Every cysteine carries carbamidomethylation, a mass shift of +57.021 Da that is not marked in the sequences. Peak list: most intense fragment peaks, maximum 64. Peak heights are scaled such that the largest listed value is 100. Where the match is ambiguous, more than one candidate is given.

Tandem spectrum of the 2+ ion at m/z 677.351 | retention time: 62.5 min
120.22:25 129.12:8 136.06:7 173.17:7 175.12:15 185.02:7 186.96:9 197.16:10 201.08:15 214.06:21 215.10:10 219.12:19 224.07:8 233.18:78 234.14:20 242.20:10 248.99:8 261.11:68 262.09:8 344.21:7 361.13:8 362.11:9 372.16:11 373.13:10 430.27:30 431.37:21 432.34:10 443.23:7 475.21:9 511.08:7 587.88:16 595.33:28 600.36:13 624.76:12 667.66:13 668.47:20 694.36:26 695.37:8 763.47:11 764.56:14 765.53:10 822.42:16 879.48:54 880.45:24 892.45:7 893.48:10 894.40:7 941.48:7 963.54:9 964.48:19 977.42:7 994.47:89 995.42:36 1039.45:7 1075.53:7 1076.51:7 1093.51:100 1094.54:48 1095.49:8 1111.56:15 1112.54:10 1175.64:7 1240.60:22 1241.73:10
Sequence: IFVDGQVYAWR
Conf.: 99%
Modifications: none
Formula: C65H92N16O16
Theoretical neutral mass: 1352.6877 Da
Residues whose order the peaks leave open: Y8-A9
Peak labels:
- imm F, 120.22
- imm Y, 136.06
- y1, 175.12
- a2, 233.18
- b2, 261.11
- y2-NH3, 344.21
- y2, 361.13
- b4, 475.21
- y4, 595.33
- prec-H2O²⁺, 668.47
- y5, 694.36
- y5 isotope, 695.37
- y6, 822.42
- y7, 879.48
- y7 isotope, 880.45
- y8-NH3, 977.42
- y8, 994.47
- y8 isotope, 995.42
- y9-H2O, 1075.53
- y9, 1093.51
- y9 isotope, 1094.54
- y10, 1240.60
- y10 isotope, 1241.73

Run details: The digestion used trypsin. Measured on Orbitrap Fusion (HCD). Expect fragment mass errors of up to 0.5 m/z.